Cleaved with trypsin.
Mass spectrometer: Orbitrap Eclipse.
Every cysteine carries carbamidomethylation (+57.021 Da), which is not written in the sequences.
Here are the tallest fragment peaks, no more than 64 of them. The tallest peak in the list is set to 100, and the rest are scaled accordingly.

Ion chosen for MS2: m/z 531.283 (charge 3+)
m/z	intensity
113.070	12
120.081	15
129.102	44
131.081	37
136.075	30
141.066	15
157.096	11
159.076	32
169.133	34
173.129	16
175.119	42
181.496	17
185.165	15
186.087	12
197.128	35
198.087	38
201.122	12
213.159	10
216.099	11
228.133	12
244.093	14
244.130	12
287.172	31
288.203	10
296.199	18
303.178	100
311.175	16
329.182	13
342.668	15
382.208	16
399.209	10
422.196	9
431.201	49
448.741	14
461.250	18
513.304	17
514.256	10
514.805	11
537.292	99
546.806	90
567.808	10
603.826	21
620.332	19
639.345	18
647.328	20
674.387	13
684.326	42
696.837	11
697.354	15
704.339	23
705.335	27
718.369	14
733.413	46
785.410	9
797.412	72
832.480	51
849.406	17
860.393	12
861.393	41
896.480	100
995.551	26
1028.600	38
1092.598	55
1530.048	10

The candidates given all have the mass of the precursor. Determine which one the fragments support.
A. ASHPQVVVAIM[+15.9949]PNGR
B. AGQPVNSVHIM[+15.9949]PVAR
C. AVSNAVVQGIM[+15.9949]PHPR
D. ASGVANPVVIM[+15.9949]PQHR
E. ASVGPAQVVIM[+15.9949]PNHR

Option D, ASGVANPVVIM[+15.9949]PQHR.

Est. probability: 99%
Fragment annotation:
* 896.48 = y7+
* 537.29 = y4+
* 546.81 = y9++
* 797.41 = y6+
* 1092.60 = y9+
* 832.48 = y7-CH4SO+
* 733.41 = y6-CH4SO+
* 129.10 = int GV-CO
* 175.12 = y1+
* 684.33 = y5+
* 198.09 = b3-H2O+
* 1028.60 = y9-CH4SO+
* 131.08 = a2+
* 197.13 = int PV
* 169.13 = int PV-CO
* 159.08 = b2+
* 995.55 = y8+
* 603.83 = y10++
* 620.33 = y5-CH4SO+
* 296.20 = int PVV
* 639.35 = y11++
* 311.18 = int NPV
* 382.21 = int VANP
* 185.17 = int VI-CO
* 342.67 = y5++
* 141.07 = b2-H2O+
* 448.74 = y7++
* 228.13 = int GVA
* 244.13 = int SGV
* 186.09 = int AN
* 157.10 = int GV
* 216.10 = b3+
* 514.81 = y9-CH4SO++
* 399.21 = y6++
* 213.16 = int VI